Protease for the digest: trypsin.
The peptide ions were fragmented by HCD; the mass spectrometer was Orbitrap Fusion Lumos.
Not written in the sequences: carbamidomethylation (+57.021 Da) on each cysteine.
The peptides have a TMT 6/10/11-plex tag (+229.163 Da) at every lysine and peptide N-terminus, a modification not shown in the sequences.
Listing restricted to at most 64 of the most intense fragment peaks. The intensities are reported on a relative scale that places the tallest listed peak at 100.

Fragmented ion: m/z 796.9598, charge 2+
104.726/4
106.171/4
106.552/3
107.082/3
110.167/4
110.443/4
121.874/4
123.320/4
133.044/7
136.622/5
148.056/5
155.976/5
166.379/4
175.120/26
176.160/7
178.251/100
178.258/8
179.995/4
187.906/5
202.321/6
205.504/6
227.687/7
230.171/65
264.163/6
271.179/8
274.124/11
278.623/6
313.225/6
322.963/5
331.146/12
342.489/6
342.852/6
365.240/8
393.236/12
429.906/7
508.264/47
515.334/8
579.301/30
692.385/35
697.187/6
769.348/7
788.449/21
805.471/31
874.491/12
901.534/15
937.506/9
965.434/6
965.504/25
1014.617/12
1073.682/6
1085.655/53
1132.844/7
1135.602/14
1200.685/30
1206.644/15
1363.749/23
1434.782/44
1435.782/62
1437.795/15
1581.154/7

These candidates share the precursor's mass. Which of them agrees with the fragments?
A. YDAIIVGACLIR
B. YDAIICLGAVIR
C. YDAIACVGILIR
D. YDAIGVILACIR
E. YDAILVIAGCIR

Answer: B

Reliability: 0.99
Explained peaks: 230.171 -> cleaved tag, 1085.655 -> y10, 508.264 -> b2, 692.385 -> b4, 805.471 -> b5, 1200.685 -> y11, 579.301 -> b3, 175.120 -> y1, 965.504 -> b6, 788.449 -> y7, 1206.644 -> b9, 901.534 -> y8, 1135.602 -> b8, 1014.617 -> y9, 393.236 -> b1, 331.146 -> int. CLG, 274.124 -> int. IC, 937.506 -> a6, 365.240 -> a1, 515.334 -> y5, 271.179 -> y2-NH3, 133.044 -> imm. C(cam)